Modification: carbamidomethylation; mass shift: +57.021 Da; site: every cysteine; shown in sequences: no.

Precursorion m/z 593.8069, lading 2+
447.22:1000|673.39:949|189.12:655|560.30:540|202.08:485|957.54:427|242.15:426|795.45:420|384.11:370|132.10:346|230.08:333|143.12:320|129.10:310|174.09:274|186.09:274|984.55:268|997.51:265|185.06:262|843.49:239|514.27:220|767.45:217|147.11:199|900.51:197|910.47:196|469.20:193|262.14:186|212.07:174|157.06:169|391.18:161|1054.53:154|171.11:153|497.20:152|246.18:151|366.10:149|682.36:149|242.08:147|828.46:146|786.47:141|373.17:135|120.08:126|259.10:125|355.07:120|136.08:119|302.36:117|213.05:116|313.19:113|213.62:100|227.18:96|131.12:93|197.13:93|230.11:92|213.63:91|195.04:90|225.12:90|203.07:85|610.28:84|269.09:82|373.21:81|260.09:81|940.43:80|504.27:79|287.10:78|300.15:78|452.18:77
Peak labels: 147.11 (y1), 262.14 (y2), 447.22 (y4), 560.30 (y5), 673.39 (y6), 786.47 (y7), 843.49 (y8), 900.51 (y9), 957.54 (y10), 230.08 (b2), 287.10 (b3), 129.10 (y1-H2O), 373.17 (y3-NH3), 212.07 (b2-H2O), 213.05 (b2-NH3), 269.09 (b3-H2O), 384.11 (b5-NH3), 497.20 (b6-NH3), 610.28 (b7-NH3), 202.08 (a2), 259.10 (a3), 143.12 (internal GI-CO), 171.11 (internal GI), 186.09 (internal GQ), 227.18 (internal IL)
Candidate: DNGGGILIGQDK (99%)
Calculated monoisotopic mass: 1185.5990 Da
Mass error: +0.2 ppm
Matched intensity: 51%
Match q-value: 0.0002

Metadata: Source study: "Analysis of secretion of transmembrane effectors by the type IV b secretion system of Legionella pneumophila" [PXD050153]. The biological source of the sample is Legionella pneumophila. enzyme=trypsin. Mass spectrometer Q Exactive, fragmentation HCD.